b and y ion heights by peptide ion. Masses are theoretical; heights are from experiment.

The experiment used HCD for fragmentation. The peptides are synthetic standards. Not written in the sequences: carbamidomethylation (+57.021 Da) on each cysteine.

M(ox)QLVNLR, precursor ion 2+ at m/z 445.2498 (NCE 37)
175.119	38 [y1]
276.101	18 [b2]
288.203	17 [y2]
389.185	8 [b3]
402.246	52 [y3]
501.314	100 [y4]
614.398	83 [y5]
742.457	17 [y6]

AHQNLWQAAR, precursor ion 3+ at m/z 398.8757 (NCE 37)
175.119	81 [y1]
209.103	100 [b2]
246.156	23 [y2]
317.193	72 [y3]
337.162	49 [b3]
445.252	99 [y4]
451.205	60 [b4]
564.289	25 [b5]
631.331	23 [y5]

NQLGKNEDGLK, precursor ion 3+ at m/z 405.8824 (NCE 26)
147.113	15 [y1]
243.109	19 [b2]
260.197	1 [y2]
317.218	21 [y3]
356.193	4 [b3]
402.217	16 [y7++]
413.214	3 [b4]
430.727	100 [y8++]
432.245	16 [y4]
487.269	73 [y9++]
551.299	6 [y10++]
561.288	8 [y5]
675.331	29 [y6]
803.426	3 [y7]
860.447	9 [y8]

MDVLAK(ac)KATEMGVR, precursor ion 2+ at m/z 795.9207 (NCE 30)
175.119	21 [y1]
247.075	42 [b2]
346.143	67 [b3]
462.249	12 [y4]
531.292	26 [y9++]
566.811	51 [y10++]
623.353	46 [y11++]
672.887	60 [y12++]
692.340	29 [y6]
730.401	10 [y13++]
763.377	100 [y7]
891.472	92 [y8]
1061.577	85 [y9]
1132.614	88 [y10]
1245.698	25 [y11]

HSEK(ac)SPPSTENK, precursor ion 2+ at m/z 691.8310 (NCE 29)
147.113	14 [y1]
225.098	72 [b2]
261.156	49 [y2]
491.246	10 [y4]
524.246	15 [b4]
611.278	74 [b5]
772.384	100 [y7]
859.416	47 [y8]
1122.506	34 [b10]
1158.564	37 [y10]
1236.549	13 [b11]
1245.596	48 [y11]

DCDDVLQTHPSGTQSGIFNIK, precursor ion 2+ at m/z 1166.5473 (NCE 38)
147.113	24 [y1]
260.197	22 [y2]
276.065	52 [b2]
374.240	25 [y3]
391.092	43 [b3]
506.119	100 [b4]
521.308	30 [y4]
605.187	39 [b5]
691.414	14 [y6]
718.271	17 [b6]
947.378	6 [b8]
1064.573	5 [y10]
1084.436	8 [b9]
1248.658	40 [y12]

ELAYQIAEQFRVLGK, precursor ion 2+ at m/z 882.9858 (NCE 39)
147.113	6 [y1]
204.134	18 [y2]
243.134	63 [b2]
314.171	44 [b3]
317.218	9 [y3]
416.287	5 [y4]
477.234	8 [b4]
524.301	1 [y9++]
572.388	10 [y5]
580.843	1 [y10++]
605.293	6 [b5]
718.377	3 [b6]
719.456	19 [y6]
726.404	1 [y12++]
847.515	28 [y7]
976.557	32 [y8]
1047.595	100 [y9]
1160.679	72 [y10]
1288.737	32 [y11]
1349.685	3 [b11]
1451.801	13 [y12]
1522.838	8 [y13]

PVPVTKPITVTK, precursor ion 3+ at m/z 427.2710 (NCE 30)
147.113	24 [y1]
197.128	94 [b2]
248.160	32 [y2]
294.181	8 [b3]
329.710	18 [y6++]
347.229	7 [y3]
393.250	11 [b4]
393.758	3 [y7++]
444.282	7 [y8++]
448.277	21 [y4]
493.816	11 [y9++]
542.342	100 [y10++]
561.361	5 [y5]
622.392	3 [b6]
658.413	87 [y6]
786.508	12 [y7]
887.556	65 [y8]
986.624	11 [y9]